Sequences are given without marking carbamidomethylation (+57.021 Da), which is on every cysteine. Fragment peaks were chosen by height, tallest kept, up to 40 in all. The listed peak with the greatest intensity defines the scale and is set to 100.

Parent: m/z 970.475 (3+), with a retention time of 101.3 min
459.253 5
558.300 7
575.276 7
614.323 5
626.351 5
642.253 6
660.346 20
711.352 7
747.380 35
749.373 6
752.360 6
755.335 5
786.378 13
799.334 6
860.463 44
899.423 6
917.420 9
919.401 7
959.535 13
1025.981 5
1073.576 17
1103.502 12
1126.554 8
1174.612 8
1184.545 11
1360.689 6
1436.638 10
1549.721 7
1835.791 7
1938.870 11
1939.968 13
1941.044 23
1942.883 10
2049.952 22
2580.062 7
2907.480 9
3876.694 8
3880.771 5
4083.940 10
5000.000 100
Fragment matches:
  614.323 y11-H2O++
  626.351 b7
  660.346 y5
  747.380 y6
  786.378 b8
  860.463 y7
  917.420 b9
  959.535 y8
  1073.576 y9
  1103.502 b10
  1174.612 y10
  1360.689 y12
  1436.638 b13
  1549.721 b14
  2049.952 b19
Candidate sequences:
1. LVVGGEACMWGEFIDATNVISTTWPR - strong
Mods: only the fixed ones
Formula: C130H197N33O39S2
Monoisotopic mass: 2908.3888 Da
Share of listed intensity explained: 43%
Backbone bonds with an ion: 12 of 25
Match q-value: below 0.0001
Protein match: beta-N-acetylhexosaminidase (XAT740_LOCUS10999, A0A814DLT1)

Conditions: Sample organism: Adineta vaga. Recorded for this sample: material: whole animal soluble protein extract. Digestion was done with trypsin. MS instrument: timsTOF Pro.